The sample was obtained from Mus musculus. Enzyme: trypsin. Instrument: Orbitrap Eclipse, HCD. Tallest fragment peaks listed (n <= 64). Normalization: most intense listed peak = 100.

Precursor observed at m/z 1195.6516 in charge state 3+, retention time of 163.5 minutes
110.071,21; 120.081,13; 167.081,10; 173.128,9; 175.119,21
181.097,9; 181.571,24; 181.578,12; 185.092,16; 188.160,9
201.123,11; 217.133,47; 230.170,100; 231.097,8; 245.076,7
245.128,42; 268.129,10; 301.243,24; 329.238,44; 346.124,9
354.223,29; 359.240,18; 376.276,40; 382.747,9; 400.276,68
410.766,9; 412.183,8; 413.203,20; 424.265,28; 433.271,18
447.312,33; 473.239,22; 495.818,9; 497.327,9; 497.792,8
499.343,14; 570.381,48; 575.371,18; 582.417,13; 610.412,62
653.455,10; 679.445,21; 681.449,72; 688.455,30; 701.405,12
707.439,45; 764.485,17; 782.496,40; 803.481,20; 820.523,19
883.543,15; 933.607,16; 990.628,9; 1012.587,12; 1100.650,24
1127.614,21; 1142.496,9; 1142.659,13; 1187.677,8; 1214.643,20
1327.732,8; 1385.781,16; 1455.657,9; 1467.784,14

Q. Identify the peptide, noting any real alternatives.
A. [TMT6plex]-VAPLATTEDSLASIPFIDEPTSPSIDLQAK[TMT6plex]
Estimated confidence: 99%
Next best: none

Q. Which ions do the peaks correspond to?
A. 376.276: y1, 447.312: y2, 575.371: y3, 688.455: y4, 803.481: y5, 1100.650: y8, 1187.677: y9, 1385.781: y11, 329.238: b1, 400.276: b2, 497.327: b3, 610.412: b4, 681.449: b5, 782.496: b6, 883.543: b7, 1012.587: b8, 1127.614: b9, 1214.643: b10, 1327.732: b11, 764.485: b6-H2O, 1467.784: b13-H2O, 301.243: a1, 582.417: a4, 653.455: a5, 167.081: int(SP-H2O), 173.128: int(SL-CO), 185.092: int(SP), 201.123: int(SL), 217.133: int(PF-CO), 231.097: int(TE), 245.076: int(ED), 245.128: int(PF), 346.124: int(TED), 413.203: int(PSID), 473.239: int(PFID), 120.081: imm. F, 230.170: tag ion
Another precursor seems to contribute: [TMT6plex]-VLGAHILGPGAGEMVNEAALALEYGASC[Carbamidomethyl]EDIAR, 3+, precursor 1195.27. Ions: 175.119: y1, 359.240: y3, 499.343: b3, 570.381: b4, 707.439: b5, 820.523: b6, 933.607: b7, 990.628: b8